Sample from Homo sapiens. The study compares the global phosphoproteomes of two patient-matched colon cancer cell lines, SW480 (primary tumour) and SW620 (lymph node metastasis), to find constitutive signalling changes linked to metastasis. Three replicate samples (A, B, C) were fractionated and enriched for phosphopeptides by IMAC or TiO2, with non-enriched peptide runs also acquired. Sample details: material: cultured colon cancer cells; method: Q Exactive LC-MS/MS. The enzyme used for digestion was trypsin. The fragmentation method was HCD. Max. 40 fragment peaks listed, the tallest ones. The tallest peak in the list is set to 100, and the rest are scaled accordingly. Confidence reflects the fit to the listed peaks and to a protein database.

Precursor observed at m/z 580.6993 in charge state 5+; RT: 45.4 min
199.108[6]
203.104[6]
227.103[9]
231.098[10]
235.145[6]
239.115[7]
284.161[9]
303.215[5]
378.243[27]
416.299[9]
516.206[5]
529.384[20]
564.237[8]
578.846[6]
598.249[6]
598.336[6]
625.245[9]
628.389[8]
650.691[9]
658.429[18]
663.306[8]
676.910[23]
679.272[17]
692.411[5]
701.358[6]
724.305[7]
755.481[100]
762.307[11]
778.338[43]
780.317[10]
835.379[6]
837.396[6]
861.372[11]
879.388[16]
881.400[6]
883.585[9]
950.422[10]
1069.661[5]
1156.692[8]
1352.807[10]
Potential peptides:
#1 VYREDDTATEETHPVSWKPEIIKR (0.99)
Chemical formula: C128H199N35O42 | Calculated mass: 2898.4512 Da | Mass error: +3.1 ppm | Cleavages seen: 14 of 23 | Species: Homo sapiens | Residues the ladder does not order: V1-D5, T9-H13, K23-R24
Identified fragments: 199.108 -> PE-CO internal; 203.104 -> TE-CO internal; 227.103 -> PE internal; 231.098 -> TE internal; 235.145 -> a2; 239.115 -> TH internal; 284.161 -> PVS internal; 303.215 -> y2; 378.243 -> y6++; 416.299 -> y3; 516.206 -> REDD internal; 529.384 -> y4; 578.846 -> y9++; 598.336 -> PVSWK internal; 628.389 -> y10++; 650.691 -> y16+++; 658.429 -> y5; 663.306 -> b5; 676.910 -> y11++; 755.481 -> y6; 778.338 -> b6; 861.372 -> b7-H2O; 879.388 -> b7; 883.585 -> y7; 950.422 -> b8; 1069.661 -> y8; 1156.692 -> y9; 1352.807 -> y11